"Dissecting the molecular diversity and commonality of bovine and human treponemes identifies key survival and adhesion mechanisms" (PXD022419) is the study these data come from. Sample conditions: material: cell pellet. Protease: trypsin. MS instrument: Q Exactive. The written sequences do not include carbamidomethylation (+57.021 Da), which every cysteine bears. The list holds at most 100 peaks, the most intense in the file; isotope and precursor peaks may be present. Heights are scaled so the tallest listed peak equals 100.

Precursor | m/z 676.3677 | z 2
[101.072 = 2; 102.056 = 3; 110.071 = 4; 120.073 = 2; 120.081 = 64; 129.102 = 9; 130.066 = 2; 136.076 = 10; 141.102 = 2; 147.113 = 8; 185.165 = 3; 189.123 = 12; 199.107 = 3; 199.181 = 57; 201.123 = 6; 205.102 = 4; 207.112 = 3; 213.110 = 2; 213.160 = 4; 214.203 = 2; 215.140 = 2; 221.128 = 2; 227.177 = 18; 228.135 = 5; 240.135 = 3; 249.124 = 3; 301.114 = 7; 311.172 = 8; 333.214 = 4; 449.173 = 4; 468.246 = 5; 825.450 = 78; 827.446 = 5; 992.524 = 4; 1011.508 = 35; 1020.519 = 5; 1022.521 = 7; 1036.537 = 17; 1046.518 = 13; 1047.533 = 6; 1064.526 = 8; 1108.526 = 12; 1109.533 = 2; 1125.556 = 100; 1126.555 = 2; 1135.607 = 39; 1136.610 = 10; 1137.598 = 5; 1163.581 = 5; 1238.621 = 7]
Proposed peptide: no peptide assigned